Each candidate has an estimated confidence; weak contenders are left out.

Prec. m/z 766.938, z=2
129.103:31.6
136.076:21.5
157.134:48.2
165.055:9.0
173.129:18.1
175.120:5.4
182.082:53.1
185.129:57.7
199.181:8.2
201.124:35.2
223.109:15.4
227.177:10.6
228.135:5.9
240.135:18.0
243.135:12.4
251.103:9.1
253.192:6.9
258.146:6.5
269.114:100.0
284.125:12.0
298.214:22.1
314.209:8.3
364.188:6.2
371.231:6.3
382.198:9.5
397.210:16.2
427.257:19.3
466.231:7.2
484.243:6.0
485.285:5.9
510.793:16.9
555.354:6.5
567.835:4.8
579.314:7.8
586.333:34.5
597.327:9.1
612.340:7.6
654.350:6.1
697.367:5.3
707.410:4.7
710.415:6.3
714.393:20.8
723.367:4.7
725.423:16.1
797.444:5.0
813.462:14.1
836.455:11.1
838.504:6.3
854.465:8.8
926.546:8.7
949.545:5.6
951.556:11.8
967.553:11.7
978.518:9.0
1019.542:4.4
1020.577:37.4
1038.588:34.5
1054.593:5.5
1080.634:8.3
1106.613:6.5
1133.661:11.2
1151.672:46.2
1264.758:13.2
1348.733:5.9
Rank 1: ALLEKPGELSLLSY
Confidence in the match: 99%
Elemental formula: C71H117N15O22; Calculated monoisotopic mass: 1531.8498 Da; Bond coverage: 9 of 13; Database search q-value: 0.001; Protein: S1 RNA-binding domain-containing protein 1 (SRBD1, Q8N5C6); Species: Homo sapiens; Neutral mass: 1531.861 Da; Residues whose order the peaks leave open: A1-L2, P6-L9
What each peak is: 182.082 y1; 269.114 y2; 382.198 y3; 978.518 y9; 1106.613 y10; 1348.733 y12; 185.129 b2; 298.214 b3; 427.257 b4; 555.354 b5; 951.556 b9; 1038.588 b10; 1151.672 b11; 1264.758 b12; 251.103 y2-H2O; 364.188 y3-H2O; 1020.577 b10-H2O; 510.793 b10-H2O++; 1133.661 b11-H2O; 157.134 a2; 173.129 internal LS-CO; 199.181 internal LL-CO; 201.124 internal LS; 227.177 internal LL; 240.135 internal EK-H2O; 243.135 internal LE; 258.146 internal EK; 284.125 internal PGE; 314.209 internal LSL; 371.231 internal LEK; 397.210 internal PGEL; 484.243 internal PGELS; 597.327 internal PGELSL; 136.076 Y immonium

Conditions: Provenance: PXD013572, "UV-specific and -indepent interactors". The sample originates from Homo sapiens. The sample: strain: U2OS Flp-In/T-REx; material: cells, chromatin-enriched fraction; treatment: UV-C irradiation; dose: 20 J/m2; time: 1 h after UV; medium: DMEM with 10% fetal bovine serum. The enzyme used for digestion was trypsin. The instrument in this experiment was Q Exactive; ions were fragmented by HCD.